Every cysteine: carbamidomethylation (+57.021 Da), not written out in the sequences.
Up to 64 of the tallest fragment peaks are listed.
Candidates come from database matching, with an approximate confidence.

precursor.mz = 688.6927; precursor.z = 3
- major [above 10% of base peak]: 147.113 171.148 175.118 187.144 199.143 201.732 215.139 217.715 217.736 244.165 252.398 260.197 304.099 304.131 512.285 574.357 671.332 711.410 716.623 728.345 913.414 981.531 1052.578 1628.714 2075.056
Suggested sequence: IMRPDDANVAGNVHGGTVLK
Assignment confidence: 90%
Other possibilities: none close
Mods: none | Molecular formula: C87H146N28O28S | Monoisotopic mass: 2063.0582 Da | Share of listed intensity explained: 39% | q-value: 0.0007 | Protein match: palmitoyl-CoA hydrolase (ACOT7, A0AAA9SWP3) | Protein positions: 77-96 | Protein's organism: Bos taurus | Precursor neutral mass: 2063.056 Da | Residues the ladder does not order: I1-D6, A7-N8, G11-V13, G15-V18
Fragment ions: y1 = 147.113 | y2 = 260.197 | y6 = 574.357 | y7 = 711.410 | y10 = 981.531 | y11 = 1052.578 | b6 = 728.345 | b8 = 913.414

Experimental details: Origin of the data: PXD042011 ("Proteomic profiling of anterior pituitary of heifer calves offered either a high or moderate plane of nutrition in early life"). The analysed material came from Bos taurus. Conditions of this sample: material: anterior pituitary; time: 21 weeks of age. Digestion: trypsin. Instrument: Q Exactive HF (fragmentation by HCD).